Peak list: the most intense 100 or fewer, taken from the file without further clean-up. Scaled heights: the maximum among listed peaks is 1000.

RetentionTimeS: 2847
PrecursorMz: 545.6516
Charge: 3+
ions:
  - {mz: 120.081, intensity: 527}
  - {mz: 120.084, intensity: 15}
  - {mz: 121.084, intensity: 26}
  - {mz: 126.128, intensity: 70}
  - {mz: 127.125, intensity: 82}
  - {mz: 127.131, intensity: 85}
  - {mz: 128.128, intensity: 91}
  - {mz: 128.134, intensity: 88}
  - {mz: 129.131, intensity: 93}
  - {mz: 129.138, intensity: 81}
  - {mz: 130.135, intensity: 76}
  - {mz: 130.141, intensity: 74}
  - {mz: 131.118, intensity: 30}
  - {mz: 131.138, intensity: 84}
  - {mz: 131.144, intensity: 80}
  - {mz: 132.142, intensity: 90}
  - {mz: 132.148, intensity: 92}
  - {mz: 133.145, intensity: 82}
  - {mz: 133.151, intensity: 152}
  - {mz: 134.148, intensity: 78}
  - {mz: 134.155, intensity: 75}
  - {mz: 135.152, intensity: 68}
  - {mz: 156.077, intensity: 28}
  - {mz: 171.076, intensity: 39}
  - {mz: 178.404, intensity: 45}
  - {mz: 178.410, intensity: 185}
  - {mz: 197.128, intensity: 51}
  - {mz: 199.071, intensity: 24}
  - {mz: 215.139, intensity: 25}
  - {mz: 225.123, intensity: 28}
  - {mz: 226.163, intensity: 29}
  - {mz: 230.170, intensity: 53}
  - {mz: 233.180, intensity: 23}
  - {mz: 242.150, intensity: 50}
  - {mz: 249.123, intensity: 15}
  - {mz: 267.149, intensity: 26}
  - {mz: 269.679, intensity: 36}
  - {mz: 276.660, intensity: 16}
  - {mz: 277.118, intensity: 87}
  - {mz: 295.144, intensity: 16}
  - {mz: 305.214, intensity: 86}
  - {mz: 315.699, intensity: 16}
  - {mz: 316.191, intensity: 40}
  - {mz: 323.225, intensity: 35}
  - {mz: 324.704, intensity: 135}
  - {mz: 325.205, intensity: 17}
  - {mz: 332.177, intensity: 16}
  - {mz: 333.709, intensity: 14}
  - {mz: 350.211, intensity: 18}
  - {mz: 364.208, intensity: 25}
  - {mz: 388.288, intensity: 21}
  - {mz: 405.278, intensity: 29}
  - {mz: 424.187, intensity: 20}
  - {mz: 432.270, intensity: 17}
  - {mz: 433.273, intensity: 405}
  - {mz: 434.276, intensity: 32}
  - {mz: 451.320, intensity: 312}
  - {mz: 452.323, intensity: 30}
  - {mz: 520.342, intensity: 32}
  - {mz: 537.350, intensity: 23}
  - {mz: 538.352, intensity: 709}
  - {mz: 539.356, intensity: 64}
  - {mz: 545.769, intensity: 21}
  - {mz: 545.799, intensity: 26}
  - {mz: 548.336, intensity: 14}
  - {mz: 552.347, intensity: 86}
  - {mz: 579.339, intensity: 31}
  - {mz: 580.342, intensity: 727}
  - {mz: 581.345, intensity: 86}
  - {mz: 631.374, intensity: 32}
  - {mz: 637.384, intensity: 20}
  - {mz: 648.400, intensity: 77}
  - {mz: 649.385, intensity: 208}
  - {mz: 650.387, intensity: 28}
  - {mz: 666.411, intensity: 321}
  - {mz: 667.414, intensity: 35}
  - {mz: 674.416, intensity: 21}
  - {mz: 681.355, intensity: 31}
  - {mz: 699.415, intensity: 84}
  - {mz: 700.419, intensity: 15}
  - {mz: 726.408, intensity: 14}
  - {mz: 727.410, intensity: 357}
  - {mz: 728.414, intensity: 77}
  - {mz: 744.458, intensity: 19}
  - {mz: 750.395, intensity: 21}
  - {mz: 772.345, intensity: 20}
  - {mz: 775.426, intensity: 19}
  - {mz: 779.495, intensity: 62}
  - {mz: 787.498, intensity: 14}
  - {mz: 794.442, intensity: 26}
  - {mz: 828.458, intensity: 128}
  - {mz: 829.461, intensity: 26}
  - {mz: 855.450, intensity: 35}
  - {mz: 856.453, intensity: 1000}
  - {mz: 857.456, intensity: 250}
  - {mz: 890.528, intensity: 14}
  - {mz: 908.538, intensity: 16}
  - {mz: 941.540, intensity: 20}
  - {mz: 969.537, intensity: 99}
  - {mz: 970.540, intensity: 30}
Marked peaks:
451.320  y1
226.163  y1++
538.352  y2
269.679  y2++
666.411  y3
333.709  y3++
779.495  y4
908.538  y5
433.273  b1
580.342  b2
727.410  b3
856.453  b4
969.537  b5
520.342  y2-H2O
648.400  y3-H2O
649.385  y3-NH3
324.704  y3-H2O++
890.528  y5-H2O
405.278  a1
552.347  a2
699.415  a3
828.458  a4
941.540  a5
242.150  int IQ
249.123  int FE-CO
267.149  int FF-CO
277.118  int FE
295.144  int FF
424.187  int FFE
120.081  imm F
305.214  whole tag
126.128  reporter
127.125  reporter
127.131  reporter
128.128  reporter
128.134  reporter
129.131  reporter
129.138  reporter
130.135  reporter
130.141  reporter
131.138  reporter
131.144  reporter
132.142  reporter
132.148  reporter
133.145  reporter
133.151  reporter
134.148  reporter
134.155  reporter
135.152  reporter
121.084  imm F M+1
325.205  y3-H2O++ M+1
434.276  b1 M+1
452.323  y1 M+1
539.356  y2 M+1
581.345  b2 M+1
650.387  y3-NH3 M+1
667.414  y3 M+1
700.419  a3 M+1
728.414  b3 M+1
829.461  a4 M+1
857.456  b4 M+1
970.540  b5 M+1
Best hit: (+304.21)-QFFEIQSK(+304.21)
Assignment confidence: 99%
Lower-ranked matches: none found
Error: +0.3 ppm
From protein: Optineurin (OPTN, Q96CV9)
Location: 84-91
Taxon: Homo sapiens
Measured neutral mass: 1633.933 Da

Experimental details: The biological material was derived from Homo sapiens. Recorded for this sample: strain: HCT116; material: cell lysate; extract: soluble fraction after 48-58 °C heat gradient; multiplexed treatments: water control, O-acetyl-ADP-ribose, ADP-ribose, nicotinamide, NAD, AMP (1 mM each). Proteolysis: trypsin. The measurements used Orbitrap Fusion Lumos as the mass spectrometer and HCD for fragmentation.